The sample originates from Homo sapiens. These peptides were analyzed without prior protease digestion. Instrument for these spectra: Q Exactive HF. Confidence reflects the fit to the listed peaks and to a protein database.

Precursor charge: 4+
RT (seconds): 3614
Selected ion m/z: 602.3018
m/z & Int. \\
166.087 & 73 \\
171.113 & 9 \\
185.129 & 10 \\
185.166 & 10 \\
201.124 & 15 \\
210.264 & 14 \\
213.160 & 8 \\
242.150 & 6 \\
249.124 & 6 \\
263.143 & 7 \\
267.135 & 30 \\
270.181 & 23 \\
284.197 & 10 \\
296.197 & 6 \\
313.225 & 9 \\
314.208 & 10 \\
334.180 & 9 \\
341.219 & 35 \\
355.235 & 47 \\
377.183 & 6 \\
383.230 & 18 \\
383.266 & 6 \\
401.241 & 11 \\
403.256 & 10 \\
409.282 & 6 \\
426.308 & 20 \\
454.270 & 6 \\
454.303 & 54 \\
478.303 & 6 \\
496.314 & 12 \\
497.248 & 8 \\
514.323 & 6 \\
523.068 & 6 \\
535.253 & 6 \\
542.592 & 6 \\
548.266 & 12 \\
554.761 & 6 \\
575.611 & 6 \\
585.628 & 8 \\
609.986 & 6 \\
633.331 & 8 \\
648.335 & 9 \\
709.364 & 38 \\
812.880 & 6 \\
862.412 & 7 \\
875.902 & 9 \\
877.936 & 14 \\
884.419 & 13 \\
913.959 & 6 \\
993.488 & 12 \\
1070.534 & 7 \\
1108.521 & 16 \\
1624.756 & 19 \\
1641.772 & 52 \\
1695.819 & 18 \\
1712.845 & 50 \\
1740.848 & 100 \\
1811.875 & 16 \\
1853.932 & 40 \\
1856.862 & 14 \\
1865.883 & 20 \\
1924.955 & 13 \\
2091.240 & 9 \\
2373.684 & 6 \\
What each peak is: y1 +F at 166.087, y2 +T at 267.135, b6 at 709.364, b8 +FH at 993.488, b8(2+) at 497.248, b9 +D at 1108.521, b9(2+) at 554.761, b14 at 1641.772, b15 +V at 1740.848, b16 +L at 1853.932, b17 +A at 1924.955, b20(2+) +SGA at 1070.534, y2-18 at 249.124, y4-18 at 377.183, y6-18 at 535.253, y7-18 at 648.335, b14-17 at 1624.756, b14-17(2+) at 812.880, b15-17(2+) at 862.412, a15 at 1712.845, internal AV at 171.113, internal LA at 185.129, internal VL-28 at 185.166, internal VL at 213.160, internal AVL at 284.197, internal AVLA at 355.235
Suggested sequence: [Gln->pyro-Glu]-QKRTPDFHDKYGNAVLASGATF
Chance of being right: 0.90
Monoisotopic mass: 2405.1764 Da; Backbone bonds with an ion: 9 of 21; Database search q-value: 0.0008; Taxon: Homo sapiens; Order not fixed by the main ion series: Q1-D6, F7-H8, K10-A14, S18-A20